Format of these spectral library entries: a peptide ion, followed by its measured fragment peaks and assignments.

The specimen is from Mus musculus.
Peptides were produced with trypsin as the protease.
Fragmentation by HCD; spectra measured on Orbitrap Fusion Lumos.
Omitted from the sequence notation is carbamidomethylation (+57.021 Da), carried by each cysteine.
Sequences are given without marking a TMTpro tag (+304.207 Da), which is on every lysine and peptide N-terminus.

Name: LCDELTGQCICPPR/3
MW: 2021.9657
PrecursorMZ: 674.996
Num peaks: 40
102.055 6 imm. E
120.081 6
159.076 6 internal TG
175.119 21 y1
178.053 6
178.255 6
178.265 10
210.025 15
230.170 8
245.077 8 internal DE
246.127 6
272.172 6 y2
305.214 8 tag ion
322.187 9
323.226 11
352.198 18 y3-NH3
369.225 59 y3
381.213 10
418.298 25 b1
451.320 10
518.769 13
529.256 43 y4
538.274 8
578.330 18 b2
631.279 6
642.340 30 y5
693.357 47 b3
794.402 12 a4
802.371 45 y6
821.397 5
822.399 100 b4
930.428 17 y7
933.500 5
934.011 11
935.482 33 b5
970.425 7 y8-NH3
987.451 46 y8
1036.532 13 b6
1088.497 36 y9
1093.551 7 b7
Match confidence: very strong, 99%

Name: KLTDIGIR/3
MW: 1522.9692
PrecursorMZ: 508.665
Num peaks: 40
158.093 6 y1-NH3
175.119 29 y1
230.171 15
305.215 6 tag ion
323.225 8
328.199 4 y3-NH3
365.227 7
369.262 5 b1²⁺
381.213 7
426.214 5
431.228 5
441.282 5 y4-NH3
458.309 100 y4
499.711 18
533.342 5
533.842 56 b4²⁺
618.895 27 b6²⁺
647.912 8
675.424 5
675.923 6
676.423 6
682.425 29
683.931 61
684.432 87
698.430 5
787.469 6 y7
841.289 5
842.293 6
906.544 5
909.552 9
910.555 10
1203.707 13
1205.708 7
1207.725 8
1209.729 26
1211.734 28
1213.748 19
1215.743 18
1237.726 5
1239.724 6
Match confidence: very strong, 99%

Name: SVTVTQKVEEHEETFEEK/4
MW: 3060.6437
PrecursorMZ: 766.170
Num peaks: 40
110.071 96 imm. H
178.257 39
230.171 71
267.109 38 internal EH
305.215 54 tag ion
323.225 35
337.214 16
378.141 21 internal EEH-H2O
388.289 51
392.246 32 b1
396.151 19 internal EEH
451.321 100 y1
451.618 19
491.315 31 b2
574.354 17 b3-H2O
580.364 84 y2
592.364 60 b3
607.360 18
616.357 21 b11³⁺
616.691 34 b11³⁺ 13C
659.707 55
676.925 52 b7²⁺
677.426 57 b7²⁺ 13C
691.441 39
702.387 22 b13³⁺
702.720 51 b13³⁺ 13C
709.406 71 y3
726.459 29 b8²⁺
726.959 32 b8²⁺ 13C
730.400 51
736.403 17
790.982 35 b9²⁺
791.482 64 b9²⁺ 13C
842.007 22
855.502 86 b10²⁺
856.478 75 y4
957.524 45 y5
969.522 29
1086.565 37 y6
1215.603 27 y7
Match confidence: very strong, 99%